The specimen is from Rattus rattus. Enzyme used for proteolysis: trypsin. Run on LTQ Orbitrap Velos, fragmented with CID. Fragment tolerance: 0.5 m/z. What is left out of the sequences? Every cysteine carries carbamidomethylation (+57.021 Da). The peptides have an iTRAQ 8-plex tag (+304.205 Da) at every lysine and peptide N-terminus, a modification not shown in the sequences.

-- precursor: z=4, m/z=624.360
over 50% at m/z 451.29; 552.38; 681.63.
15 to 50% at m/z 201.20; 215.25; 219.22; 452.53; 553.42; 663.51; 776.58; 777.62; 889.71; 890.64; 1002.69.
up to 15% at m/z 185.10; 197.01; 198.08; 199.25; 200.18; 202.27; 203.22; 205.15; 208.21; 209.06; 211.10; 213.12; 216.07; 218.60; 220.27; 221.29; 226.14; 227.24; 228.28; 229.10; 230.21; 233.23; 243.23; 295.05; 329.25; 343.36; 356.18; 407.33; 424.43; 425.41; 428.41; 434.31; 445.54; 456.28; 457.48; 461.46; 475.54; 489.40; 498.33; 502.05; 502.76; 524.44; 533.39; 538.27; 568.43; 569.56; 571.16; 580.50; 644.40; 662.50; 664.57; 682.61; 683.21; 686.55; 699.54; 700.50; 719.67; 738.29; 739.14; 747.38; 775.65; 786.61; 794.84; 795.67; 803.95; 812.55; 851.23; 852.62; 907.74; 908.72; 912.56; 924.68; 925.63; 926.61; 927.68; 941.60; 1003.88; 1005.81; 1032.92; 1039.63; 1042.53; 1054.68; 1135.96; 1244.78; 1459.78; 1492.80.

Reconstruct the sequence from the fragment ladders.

With a charge of 4+, the precursor at m/z 624.360 amounts to 2493.411 Da as a neutral molecule.

y series, C-terminal residue first, counted from water plus a proton (19.018):
y1 451.29: +432.27 = K(+304.21)
y2 552.38: +101.09 = T
y3 681.63: +129.25 = E
y5 907.74: +226.11 = a mass that would fit E + P, or L/I + L/I
MH+ exceeds the last y ion by 1586.68, corresponding to an unread stretch

b ladder as read from the N-terminus, with a proton (1.007) as the base:
b1 434.31: +433.30 = E with the terminal +304.21
b2 533.39: +99.08 = V
b3 662.50: +129.11 = E
b4 776.58: +114.08 = N
b5 889.71: +113.13 = L/I
b6 1002.69: +112.98 = L/I
b8 1244.78: +242.09 = a mass that would fit E + L/I, or N + Q

From b 1244.78, y 907.74 and the neutral mass: 342.91 = an unread stretch

Result: EVENLL(242.09 Da)(342.91 Da)(226.11 Da)ETK, incomplete where a mass is shown. Read L as L or I.

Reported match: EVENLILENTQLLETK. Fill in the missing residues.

LE weighs 242.127, for the gap of 242.09.
NTQ weighs 343.149, for the gap of 342.91.
LL weighs 226.168, for the gap of 226.11.
The peptide's calculated mass is 2493.415 Da.

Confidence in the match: 99%
Explained peaks:
ion	m/z
b1	434.31
y1	451.29
b6++	502.05
b2	533.39
y2	552.38
y2 isotope	553.42
b3	662.50
y3-H2O	663.51
y3	681.63
y3 isotope	682.61
b4	776.58
b4 isotope	777.62
y11++	803.95
b5	889.71
b5 isotope	890.64
y5	907.74
b6	1002.69
b6 isotope	1003.88
b8	1244.78